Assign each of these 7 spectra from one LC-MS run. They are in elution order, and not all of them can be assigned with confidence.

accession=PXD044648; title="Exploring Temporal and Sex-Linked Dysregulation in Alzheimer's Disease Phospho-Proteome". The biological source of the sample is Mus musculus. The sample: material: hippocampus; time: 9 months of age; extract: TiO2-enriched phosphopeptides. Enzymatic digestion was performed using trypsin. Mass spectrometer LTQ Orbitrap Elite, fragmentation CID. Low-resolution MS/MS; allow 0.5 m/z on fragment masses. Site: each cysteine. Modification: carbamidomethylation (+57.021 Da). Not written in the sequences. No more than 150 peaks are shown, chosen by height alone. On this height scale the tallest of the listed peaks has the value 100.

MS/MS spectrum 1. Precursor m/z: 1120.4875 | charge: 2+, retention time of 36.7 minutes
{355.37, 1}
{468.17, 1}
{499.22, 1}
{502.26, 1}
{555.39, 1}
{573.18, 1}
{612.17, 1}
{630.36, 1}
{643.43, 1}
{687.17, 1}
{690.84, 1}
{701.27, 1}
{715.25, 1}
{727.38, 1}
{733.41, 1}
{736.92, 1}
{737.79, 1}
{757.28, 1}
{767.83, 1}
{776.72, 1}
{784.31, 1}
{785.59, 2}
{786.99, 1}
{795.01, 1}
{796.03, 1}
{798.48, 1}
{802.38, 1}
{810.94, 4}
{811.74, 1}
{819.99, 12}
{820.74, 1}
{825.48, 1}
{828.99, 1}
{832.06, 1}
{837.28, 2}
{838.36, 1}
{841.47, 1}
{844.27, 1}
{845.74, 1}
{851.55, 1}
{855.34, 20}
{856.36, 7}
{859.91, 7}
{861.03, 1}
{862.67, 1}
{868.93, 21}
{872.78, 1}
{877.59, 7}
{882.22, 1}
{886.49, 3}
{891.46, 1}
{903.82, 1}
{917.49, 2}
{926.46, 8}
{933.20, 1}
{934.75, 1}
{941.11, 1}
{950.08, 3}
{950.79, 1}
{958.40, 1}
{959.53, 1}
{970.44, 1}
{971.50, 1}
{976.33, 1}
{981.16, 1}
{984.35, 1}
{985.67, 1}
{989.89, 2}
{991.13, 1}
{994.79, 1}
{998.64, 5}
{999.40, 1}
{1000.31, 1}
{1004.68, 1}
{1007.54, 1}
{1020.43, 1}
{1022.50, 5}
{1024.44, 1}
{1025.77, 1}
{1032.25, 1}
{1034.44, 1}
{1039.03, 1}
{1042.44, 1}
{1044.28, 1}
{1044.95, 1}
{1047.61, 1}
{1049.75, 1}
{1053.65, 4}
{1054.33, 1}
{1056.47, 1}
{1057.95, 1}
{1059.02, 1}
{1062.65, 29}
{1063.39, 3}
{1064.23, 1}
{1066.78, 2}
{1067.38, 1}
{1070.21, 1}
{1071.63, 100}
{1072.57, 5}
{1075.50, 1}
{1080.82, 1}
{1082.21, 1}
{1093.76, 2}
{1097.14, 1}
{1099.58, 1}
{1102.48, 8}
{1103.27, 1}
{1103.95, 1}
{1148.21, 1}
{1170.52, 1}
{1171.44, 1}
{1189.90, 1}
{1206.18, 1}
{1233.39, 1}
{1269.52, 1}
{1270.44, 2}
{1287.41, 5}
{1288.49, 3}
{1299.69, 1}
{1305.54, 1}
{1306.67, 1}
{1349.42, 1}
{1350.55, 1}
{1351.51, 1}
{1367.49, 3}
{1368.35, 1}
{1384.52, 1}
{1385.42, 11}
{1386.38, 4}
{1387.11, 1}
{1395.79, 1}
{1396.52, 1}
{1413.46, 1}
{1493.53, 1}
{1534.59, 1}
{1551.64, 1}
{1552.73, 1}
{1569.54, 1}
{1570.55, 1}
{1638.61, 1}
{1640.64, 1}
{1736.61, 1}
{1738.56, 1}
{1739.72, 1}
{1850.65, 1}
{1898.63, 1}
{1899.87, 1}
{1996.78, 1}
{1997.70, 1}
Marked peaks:
868.93 → y16(2+)
926.46 → y17(2+) +N[+0.9840]
1385.42 → b13
819.99 → y16-98(2+)
859.91 → y16-18(2+)
877.59 → y17-98(2+)
917.49 → y17-18(2+)
844.27 → b9-98
1287.41 → b13-98
950.08 → b19-98(2+)
855.34 → y8 or b8
1071.63 → parent-98(2+)
1288.49 → b13-98 isotope
1386.38 → b13 isotope
Peptide call: ATTDN[+0.9840]SPS[+79.9663]SKAEDGPAKEEPK
Match probability: 75%
Alternative assignments: none

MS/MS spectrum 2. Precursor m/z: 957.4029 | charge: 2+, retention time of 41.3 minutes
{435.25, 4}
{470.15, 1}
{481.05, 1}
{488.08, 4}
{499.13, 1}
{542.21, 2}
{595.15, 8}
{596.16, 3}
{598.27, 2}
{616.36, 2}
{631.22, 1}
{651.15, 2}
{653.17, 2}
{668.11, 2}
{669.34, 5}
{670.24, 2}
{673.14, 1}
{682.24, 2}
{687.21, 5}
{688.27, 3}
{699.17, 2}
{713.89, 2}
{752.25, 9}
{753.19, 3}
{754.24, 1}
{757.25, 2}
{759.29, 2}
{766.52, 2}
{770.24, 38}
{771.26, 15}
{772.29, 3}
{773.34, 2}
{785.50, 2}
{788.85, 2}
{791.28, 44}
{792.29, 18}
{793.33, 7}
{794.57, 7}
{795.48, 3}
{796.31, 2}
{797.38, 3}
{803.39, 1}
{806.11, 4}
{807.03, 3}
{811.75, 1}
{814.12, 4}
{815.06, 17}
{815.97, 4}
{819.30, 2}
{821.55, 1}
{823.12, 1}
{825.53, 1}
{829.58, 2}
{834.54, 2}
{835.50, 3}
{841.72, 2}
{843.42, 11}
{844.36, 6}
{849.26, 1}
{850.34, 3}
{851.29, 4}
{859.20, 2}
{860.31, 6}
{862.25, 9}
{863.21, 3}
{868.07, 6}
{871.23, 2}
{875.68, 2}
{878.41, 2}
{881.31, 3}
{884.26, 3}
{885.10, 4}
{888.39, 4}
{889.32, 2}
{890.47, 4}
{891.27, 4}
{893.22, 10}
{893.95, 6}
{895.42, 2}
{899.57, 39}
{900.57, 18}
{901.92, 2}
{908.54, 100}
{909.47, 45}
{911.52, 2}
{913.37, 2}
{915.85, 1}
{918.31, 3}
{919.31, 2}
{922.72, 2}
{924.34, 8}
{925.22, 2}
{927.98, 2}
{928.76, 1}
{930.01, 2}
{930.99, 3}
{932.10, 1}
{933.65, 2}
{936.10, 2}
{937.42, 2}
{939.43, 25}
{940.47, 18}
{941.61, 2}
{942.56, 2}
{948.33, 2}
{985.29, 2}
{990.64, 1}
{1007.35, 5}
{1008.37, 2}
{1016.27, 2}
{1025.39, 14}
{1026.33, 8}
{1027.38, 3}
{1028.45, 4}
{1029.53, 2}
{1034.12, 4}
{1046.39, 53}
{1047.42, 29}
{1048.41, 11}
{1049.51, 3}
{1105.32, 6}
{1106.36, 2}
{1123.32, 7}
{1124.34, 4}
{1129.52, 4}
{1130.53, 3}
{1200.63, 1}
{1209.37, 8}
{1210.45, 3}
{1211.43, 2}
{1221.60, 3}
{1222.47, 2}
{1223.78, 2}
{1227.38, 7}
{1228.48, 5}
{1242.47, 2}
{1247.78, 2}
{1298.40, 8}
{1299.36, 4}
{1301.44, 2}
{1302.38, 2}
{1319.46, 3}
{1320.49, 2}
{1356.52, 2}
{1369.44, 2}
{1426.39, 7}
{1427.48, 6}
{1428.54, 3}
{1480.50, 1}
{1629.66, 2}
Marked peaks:
435.25 → y5
595.15 → y6 +C
791.28 → y8 +PV
862.25 → y9 +A
1046.39 → y11 +PS
1227.38 → y12 +T[+79.9663]
1298.40 → y13 +A
815.06 → y17(2+)
843.42 → y18(2+) +G
488.08 → b5
687.21 → b8 +GAA
1123.32 → b12
1319.46 → b14 +PV
1028.45 → y11-18
1129.52 → y12-98
1209.37 → y12-18
770.24 → b9-98
851.29 → b9-17
1025.39 → b12-98
1105.32 → b12-18
1221.60 → b14-98
908.54 → parent-98(2+)
596.16 → y6 isotope
688.27 → b8 isotope
792.29 → y8 isotope
863.21 → y9 isotope
1026.33 → b12-98 isotope
1029.53 → y11-18 isotope
1047.42 → y11 isotope
1124.34 → b12 isotope
1130.53 → y12-98 isotope
1222.47 → b14-98 isotope
1228.48 → y12 isotope
1299.36 → y13 isotope
1320.49 → b14 isotope
Peptide call: VEGSN[+0.9840]GAAT[+79.9663]PSAPVCGSGSK
Match probability: 85%
Alternative assignments: none
Mass error: +2.0 ppm
Order taken from the database: V1-E2, S4-N5, G6-A7, P10-S11, P13-V14, G16-K20

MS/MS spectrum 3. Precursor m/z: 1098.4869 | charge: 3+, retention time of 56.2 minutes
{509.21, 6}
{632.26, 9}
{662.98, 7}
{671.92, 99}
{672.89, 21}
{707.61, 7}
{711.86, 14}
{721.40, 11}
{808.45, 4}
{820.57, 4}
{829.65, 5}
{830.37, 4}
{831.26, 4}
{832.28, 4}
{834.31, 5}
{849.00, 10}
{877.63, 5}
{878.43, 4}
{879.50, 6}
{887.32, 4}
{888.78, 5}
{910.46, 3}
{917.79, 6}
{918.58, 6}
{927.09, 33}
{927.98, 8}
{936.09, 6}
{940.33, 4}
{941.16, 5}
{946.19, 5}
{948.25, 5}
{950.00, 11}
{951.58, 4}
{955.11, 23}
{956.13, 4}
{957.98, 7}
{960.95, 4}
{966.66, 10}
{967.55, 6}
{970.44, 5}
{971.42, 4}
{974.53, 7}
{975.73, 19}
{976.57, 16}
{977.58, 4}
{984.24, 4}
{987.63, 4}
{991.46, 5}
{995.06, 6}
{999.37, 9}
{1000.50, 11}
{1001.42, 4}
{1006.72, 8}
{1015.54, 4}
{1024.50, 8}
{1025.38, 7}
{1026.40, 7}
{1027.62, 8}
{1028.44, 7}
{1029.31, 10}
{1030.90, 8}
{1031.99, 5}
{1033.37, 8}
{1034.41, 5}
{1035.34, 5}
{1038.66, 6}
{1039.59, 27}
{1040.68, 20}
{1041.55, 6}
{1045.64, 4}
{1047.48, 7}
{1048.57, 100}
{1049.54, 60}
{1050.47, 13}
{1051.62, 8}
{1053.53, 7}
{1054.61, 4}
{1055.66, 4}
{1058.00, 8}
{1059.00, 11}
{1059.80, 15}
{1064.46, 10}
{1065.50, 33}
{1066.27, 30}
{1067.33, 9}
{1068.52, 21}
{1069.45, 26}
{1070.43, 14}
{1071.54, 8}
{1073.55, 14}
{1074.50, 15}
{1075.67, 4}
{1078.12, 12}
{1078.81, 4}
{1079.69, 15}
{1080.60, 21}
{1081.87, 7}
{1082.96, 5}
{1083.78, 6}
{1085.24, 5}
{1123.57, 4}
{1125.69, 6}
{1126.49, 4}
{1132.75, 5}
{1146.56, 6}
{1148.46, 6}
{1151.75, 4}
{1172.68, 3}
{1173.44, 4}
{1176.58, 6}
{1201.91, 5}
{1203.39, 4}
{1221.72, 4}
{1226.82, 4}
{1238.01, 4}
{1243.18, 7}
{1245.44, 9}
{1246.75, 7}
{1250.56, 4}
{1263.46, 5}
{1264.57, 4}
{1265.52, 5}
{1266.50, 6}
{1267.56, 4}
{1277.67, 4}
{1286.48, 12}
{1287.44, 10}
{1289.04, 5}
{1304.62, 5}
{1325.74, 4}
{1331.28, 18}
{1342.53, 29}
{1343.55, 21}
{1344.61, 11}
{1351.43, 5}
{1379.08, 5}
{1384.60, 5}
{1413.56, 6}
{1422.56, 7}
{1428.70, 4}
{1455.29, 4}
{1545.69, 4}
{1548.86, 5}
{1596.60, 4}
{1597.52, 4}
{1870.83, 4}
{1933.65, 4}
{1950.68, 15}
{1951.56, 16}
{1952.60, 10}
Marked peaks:
509.21 → y5
721.40 → y7 +PD
808.45 → y8 +S
879.50 → y9 +A
1148.46 → y12 +GPD
1245.44 → y13 +P
1342.53 → y14 +P
671.92 → y14(2+)
1413.56 → y15 +A
820.57 → y17(2+) +PE
849.00 → y18(2+) +G
955.11 → y20(2+) +PD
1331.28 → y28(2+)
632.26 → b6
887.32 → b9 +PGT
1384.60 → b14
1596.60 → b16 +PD
1950.68 → b20
1074.50 → y11-17
1265.52 → b13-18
927.09 → b20-98(2+)
1379.08 → b30-98(2+)
1422.56 → b31-98(2+)
975.73 → b21-98(2+) or b20(2+)
1069.45 → y23(2+) or y33(3+)
1065.50 → parent-98(3+)
1075.67 → y11-17 isotope
1343.55 → y14 isotope
1597.52 → b16 isotope
1951.56 → b20 isotope
Peptide call: SSTEARPGTS[+79.9663]TAGTPDGPEAPPGPDASPDASFGK selected as M+1
Match probability: 15%
Alternative assignments: SSTEARPGT[+79.9663]STAGTPDGPEAPPGPDASPDASFGK selected as M+1, probability 15%; SSTEARPGTSTAGT[+79.9663]PDGPEAPPGPDASPDASFGK selected as M+1, probability 15%; SSTEARPGTST[+79.9663]AGTPDGPEAPPGPDASPDASFGK selected as M+1, probability 15%

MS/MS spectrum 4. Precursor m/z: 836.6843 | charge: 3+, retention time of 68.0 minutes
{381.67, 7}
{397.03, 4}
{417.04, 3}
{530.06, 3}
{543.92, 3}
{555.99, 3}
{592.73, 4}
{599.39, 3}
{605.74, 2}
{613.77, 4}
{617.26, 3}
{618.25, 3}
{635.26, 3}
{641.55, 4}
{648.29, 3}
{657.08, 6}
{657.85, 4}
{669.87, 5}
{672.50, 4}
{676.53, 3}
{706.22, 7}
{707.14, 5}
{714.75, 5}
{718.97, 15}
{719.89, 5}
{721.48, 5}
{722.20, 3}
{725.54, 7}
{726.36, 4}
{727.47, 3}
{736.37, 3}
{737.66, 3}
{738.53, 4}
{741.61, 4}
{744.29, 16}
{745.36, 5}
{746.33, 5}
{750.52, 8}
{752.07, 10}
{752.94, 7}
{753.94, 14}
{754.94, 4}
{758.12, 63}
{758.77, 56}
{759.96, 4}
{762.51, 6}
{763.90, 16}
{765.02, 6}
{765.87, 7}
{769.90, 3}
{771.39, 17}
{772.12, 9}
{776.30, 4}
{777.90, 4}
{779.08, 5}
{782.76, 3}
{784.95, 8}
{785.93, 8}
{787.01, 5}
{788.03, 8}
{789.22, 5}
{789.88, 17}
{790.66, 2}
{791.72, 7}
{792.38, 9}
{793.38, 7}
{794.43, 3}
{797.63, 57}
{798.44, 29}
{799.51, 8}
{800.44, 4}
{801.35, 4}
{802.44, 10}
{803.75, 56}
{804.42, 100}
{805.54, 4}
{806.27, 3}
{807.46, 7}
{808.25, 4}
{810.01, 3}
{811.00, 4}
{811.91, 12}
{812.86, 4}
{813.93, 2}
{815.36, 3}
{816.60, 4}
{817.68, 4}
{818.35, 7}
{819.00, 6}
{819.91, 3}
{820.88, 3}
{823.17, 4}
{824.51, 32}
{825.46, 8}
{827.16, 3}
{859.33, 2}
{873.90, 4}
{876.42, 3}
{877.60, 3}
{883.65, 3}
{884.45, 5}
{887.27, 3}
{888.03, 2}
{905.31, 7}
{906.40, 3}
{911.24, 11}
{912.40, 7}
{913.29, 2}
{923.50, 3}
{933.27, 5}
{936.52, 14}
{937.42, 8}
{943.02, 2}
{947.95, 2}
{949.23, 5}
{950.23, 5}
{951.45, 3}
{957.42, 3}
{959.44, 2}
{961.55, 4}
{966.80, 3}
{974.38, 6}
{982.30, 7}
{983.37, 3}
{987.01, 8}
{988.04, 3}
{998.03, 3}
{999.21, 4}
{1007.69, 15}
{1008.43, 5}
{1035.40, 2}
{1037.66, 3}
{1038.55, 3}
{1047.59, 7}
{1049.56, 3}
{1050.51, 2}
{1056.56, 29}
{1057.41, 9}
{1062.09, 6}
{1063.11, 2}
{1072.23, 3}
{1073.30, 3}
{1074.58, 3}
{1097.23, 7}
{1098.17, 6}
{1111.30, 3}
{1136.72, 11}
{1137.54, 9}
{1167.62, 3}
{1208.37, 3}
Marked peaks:
744.29 → y6
911.24 → y7 +S[+79.9663]
718.97 → y12(2+)
802.44 → y13(2+) +S[+79.9663]
1056.56 → y18(2+)
397.03 → b3 +S[+79.9663]KT
792.38 → b7
905.31 → b8 +L
763.90 → b13(2+)
750.52 → b14-98(2+)
1007.69 → y17(2+) or y18-98(2+)
804.42 → parent-98(3+)
745.36 → y6 isotope
906.40 → b8 isotope
912.40 → y7 isotope
Peptide call: S[+79.9663]KTPPSNLS[+79.9663]PIEDAS[+79.9663]PTEELR
Match probability: 45%
Alternative assignments: SKT[+79.9663]PPSNLS[+79.9663]PIEDAS[+79.9663]PTEELR, probability 30%; S[+79.9663]KTPPSNLS[+79.9663]PIEDASPT[+79.9663]EELR, probability 10%; SKTPPS[+79.9663]NLS[+79.9663]PIEDAS[+79.9663]PTEELR, probability 5%

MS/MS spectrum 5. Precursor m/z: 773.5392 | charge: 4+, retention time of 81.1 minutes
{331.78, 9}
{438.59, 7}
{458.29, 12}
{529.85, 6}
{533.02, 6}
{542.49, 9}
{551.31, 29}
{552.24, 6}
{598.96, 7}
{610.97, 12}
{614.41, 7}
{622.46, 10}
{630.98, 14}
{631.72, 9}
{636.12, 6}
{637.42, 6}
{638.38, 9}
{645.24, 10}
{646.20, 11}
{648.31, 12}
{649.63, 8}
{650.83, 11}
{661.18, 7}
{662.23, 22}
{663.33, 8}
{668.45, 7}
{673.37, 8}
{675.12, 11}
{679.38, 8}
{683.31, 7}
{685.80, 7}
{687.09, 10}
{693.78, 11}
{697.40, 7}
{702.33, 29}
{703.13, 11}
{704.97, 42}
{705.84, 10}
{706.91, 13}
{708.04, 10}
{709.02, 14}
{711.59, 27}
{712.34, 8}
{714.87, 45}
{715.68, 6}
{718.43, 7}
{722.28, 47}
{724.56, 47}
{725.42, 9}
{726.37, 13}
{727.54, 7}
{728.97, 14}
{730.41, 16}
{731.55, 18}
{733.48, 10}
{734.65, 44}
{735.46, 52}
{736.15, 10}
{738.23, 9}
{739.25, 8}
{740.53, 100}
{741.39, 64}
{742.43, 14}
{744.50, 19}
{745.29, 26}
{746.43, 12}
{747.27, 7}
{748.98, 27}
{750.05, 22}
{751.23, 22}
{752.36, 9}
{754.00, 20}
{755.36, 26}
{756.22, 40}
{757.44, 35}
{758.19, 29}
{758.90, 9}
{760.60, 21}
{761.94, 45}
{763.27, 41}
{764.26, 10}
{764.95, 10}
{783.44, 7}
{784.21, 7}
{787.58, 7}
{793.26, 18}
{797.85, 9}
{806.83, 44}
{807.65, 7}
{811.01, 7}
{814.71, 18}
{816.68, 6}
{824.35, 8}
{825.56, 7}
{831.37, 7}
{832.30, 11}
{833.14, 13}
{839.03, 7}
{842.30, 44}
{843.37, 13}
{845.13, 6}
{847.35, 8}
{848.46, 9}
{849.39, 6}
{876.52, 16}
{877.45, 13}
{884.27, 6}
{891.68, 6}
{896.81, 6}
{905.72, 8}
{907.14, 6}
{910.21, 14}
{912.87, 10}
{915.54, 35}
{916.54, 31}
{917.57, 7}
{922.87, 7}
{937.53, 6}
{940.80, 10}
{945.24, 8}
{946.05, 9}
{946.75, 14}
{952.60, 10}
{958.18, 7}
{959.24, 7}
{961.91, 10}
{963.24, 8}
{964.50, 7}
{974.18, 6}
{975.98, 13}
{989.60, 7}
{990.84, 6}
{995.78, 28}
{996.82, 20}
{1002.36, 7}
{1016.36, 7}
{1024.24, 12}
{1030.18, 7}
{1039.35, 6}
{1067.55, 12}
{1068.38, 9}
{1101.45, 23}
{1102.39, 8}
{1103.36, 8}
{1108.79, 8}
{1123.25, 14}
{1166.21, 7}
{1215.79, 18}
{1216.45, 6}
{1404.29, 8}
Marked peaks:
648.31 → y6
763.27 → y7 +D
876.52 → y8 +L
1101.45 → y10 +PQ
704.97 → y12(2+) +FC
740.53 → y13(2+) +A
714.87 → b11(2+)
806.83 → b13(2+) +LA
842.30 → b14(2+) +A
915.54 → b15(2+) +F
661.18 → b6-98
722.28 → b12-98(2+)
793.26 → b14-98(2+)
995.78 → b16(2+) or b17-98(2+)
764.26 → y7 isotope
1102.39 → y10 isotope
Peptide call: ATDS[+79.9663]HS[+79.9663]DS[+79.9663]EEELAAFCPQLDDSTVAR
Match probability: 35%
Alternative assignments: AT[+79.9663]DSHS[+79.9663]DS[+79.9663]EEELAAFCPQLDDSTVAR, probability 20%; AT[+79.9663]DS[+79.9663]HSDS[+79.9663]EEELAAFCPQLDDSTVAR, probability 15%; AT[+79.9663]DS[+79.9663]HS[+79.9663]DSEEELAAFCPQLDDSTVAR, probability 15%

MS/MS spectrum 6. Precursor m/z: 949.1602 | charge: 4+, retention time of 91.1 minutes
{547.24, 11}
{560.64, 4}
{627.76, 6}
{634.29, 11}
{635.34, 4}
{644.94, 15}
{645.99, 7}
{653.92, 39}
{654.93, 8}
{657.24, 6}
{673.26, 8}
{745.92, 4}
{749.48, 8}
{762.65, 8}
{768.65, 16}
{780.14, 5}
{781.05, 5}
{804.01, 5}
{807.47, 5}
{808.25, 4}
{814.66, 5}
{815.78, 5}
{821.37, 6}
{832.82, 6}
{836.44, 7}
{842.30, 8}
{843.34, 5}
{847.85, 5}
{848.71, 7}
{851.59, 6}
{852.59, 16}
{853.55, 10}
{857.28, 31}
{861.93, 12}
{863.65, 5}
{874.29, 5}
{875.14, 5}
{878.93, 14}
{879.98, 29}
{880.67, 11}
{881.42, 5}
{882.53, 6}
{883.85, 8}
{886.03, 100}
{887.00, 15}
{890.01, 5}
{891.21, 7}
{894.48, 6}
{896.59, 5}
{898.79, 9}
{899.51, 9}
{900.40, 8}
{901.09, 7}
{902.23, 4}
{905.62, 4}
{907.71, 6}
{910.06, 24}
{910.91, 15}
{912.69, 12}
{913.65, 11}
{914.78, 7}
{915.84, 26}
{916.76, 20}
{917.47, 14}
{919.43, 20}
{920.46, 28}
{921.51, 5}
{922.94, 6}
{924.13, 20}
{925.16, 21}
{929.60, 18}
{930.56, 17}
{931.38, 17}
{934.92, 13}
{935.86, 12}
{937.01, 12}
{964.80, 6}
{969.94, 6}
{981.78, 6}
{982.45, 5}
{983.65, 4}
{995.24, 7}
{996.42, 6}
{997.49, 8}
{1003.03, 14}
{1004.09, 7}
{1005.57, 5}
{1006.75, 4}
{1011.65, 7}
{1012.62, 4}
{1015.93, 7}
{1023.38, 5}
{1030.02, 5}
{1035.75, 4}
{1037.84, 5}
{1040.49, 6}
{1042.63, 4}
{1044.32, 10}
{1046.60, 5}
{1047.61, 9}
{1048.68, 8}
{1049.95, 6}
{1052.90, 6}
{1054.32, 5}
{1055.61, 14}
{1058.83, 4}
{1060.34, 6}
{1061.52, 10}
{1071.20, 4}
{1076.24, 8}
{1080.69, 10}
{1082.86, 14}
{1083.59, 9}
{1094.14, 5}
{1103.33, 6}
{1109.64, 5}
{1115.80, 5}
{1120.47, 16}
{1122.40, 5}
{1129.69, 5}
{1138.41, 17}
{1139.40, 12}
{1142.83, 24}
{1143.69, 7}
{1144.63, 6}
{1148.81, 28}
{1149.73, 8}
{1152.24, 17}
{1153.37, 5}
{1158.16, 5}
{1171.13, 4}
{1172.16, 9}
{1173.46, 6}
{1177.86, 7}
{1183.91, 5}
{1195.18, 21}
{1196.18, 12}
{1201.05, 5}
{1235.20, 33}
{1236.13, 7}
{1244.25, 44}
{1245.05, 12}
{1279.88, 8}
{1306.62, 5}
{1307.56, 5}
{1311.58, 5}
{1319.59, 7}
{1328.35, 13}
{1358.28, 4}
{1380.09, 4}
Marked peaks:
547.24 → y4
634.29 → y5 +S
749.48 → y6 +D
836.44 → y7 +S
1306.62 → y11
653.92 → y11(2+)
1152.24 → y20(2+)
1279.88 → y23(2+) +PAS
1328.35 → y24(2+) +P
886.03 → y24(3+)
1138.41 → b11
1244.25 → b24(2+)
1040.49 → b11-98
1120.47 → b11-18
1195.18 → b24-98(2+)
1235.20 → b24-18(2+) or b12
635.34 → y5 isotope
1139.40 → b11 isotope
1307.56 → y11 isotope
Peptide call: DFSPGDS[+79.9663]PPGTPPASPLSSAWHAFPEEDSDSPQFR selected as M+1
Match probability: 55%
Alternative assignments: DFS[+79.9663]PGDSPPGTPPASPLSSAWHAFPEEDSDSPQFR selected as M+1, probability 40%

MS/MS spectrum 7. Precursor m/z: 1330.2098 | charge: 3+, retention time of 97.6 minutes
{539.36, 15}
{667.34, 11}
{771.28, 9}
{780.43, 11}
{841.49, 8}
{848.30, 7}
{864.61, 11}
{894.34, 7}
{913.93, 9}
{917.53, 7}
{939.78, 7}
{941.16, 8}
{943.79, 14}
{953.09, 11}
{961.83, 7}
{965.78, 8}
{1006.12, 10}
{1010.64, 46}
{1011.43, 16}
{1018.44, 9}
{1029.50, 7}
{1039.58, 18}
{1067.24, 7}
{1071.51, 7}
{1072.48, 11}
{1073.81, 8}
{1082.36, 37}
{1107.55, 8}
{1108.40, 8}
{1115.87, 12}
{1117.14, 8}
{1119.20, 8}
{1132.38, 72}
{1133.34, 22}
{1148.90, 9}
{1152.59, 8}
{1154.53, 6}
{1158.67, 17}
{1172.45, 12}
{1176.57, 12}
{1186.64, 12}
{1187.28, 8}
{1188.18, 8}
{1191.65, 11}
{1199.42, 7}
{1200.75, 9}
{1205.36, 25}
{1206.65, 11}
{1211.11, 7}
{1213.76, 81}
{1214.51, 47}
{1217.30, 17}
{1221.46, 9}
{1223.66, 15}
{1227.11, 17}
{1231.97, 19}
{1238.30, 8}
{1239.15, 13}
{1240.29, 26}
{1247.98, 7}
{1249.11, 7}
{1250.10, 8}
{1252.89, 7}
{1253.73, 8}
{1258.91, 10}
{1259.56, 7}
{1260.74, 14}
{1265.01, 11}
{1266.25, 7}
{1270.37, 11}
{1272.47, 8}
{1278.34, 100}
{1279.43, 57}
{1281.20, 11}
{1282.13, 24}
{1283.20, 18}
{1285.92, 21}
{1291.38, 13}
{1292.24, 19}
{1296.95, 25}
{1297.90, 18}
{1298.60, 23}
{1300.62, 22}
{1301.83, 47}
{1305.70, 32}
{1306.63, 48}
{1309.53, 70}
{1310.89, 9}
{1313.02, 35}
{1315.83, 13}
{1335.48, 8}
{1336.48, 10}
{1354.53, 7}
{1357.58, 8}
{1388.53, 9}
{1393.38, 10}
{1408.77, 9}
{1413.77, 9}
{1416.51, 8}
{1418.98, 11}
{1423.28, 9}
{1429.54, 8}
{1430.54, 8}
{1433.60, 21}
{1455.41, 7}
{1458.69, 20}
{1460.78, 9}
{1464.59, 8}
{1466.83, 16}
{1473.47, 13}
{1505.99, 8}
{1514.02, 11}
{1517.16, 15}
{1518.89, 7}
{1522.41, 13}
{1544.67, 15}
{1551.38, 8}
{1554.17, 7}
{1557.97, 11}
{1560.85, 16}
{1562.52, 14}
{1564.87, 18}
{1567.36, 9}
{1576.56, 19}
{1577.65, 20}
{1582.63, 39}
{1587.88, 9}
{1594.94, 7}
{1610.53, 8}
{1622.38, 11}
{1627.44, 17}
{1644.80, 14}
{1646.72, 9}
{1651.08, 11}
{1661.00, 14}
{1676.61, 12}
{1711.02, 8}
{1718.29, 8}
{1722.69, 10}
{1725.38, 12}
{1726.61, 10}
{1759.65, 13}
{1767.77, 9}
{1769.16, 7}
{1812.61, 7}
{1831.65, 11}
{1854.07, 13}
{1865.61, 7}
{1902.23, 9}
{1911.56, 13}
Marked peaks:
539.36 → y5
667.34 → y7 +GA
780.43 → y8 +I
1071.51 → y11 +GSF
1186.64 → y12 +D
1577.65 → y15 +FN[+0.9840]E
1010.64 → y19(2+)
1039.58 → y20(2+) +G
1132.38 → y22(2+) +GE
1213.76 → y23(2+) +Y
1278.34 → y24(2+) +E
1221.46 → b10
1433.60 → b12 +LV
1562.52 → b13 +E
1911.56 → b16 +YGE
1206.65 → b21(2+)
1298.60 → y13-17
1711.02 → y32-98(2+)
841.49 → b8-98
1335.48 → b12-98
1416.51 → b12-17
1464.59 → b13-98
Peptide call: NMQPT[+79.9663]ESADS[+79.9663]LVEYGEGDQSIFN[+0.9840]EDGSFIGAYTGAK
Match probability: 35%
Alternative assignments: NMQPTES[+79.9663]ADS[+79.9663]LVEYGEGDQSIFNEDGSFIGAYTGAK selected as M+1, probability 20%; NMQPT[+79.9663]ESADS[+79.9663]LVEYGEGDQSIFNEDGSFIGAYTGAK selected as M+1, probability 15%; NMQPT[+79.9663]ES[+79.9663]ADSLVEYGEGDQSIFNEDGSFIGAYTGAK selected as M+1, probability 10%